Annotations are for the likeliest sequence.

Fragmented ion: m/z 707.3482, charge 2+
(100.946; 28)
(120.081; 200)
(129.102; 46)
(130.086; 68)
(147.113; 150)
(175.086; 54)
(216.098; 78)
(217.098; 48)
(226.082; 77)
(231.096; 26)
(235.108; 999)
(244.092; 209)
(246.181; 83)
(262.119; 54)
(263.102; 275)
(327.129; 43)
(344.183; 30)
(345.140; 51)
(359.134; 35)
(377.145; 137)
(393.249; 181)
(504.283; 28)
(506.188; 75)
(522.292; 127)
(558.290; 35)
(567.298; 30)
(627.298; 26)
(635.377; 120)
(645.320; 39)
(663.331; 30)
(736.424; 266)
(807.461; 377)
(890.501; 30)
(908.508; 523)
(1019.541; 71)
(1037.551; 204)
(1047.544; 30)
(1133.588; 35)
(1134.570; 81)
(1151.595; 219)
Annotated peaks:
* 120.081 = immonium F
* 129.102 = y1-H2O
* 130.086 = y1-NH3
* 147.113 = y1
* 216.098 = int(NE-CO)
* 226.082 = int(NE-H2O)
* 231.096 = int(ET)
* 235.108 = a2
* 244.092 = int(NE)
* 246.181 = y2
* 262.119 = int(FN)
* 263.102 = b2
* 327.129 = int(NET-H2O)
* 344.183 = int(TLE)
* 345.140 = int(NET)
* 359.134 = b3-H2O
* 377.145 = b3
* 393.249 = y3
* 504.283 = y4-H2O
* 506.188 = b4
* 522.292 = y4
* 567.298 = y10-H2O^2
* 635.377 = y5
* 736.424 = y6
* 807.461 = y7
* 890.501 = y8-H2O
* 908.508 = y8
* 1019.541 = y9-H2O
* 1037.551 = y9
* 1133.588 = y10-H2O
* 1134.570 = y10-NH3
* 1151.595 = y10
What it could be:
1. DFNETATLEFVK (0.99)
Chemical formula: C64H96N14O22 | Calculated mass: 1412.6824 Da | Mass error: -0.4 ppm | Bonds covered: 10 of 11 | Protein: DNA-directed RNA polymerase subunit beta (rpoB, A1B015) | Taxon: Paracoccus denitrificans | Measured neutral mass: 1412.682 Da | Stretches of unproven order: D1-F2

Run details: The material is from Paracoccus denitrificans SD1. Recorded for this sample: material: cells. The sample was digested using trypsin. MS2 spectra: HCD, acquired on Orbitrap Exploris 480.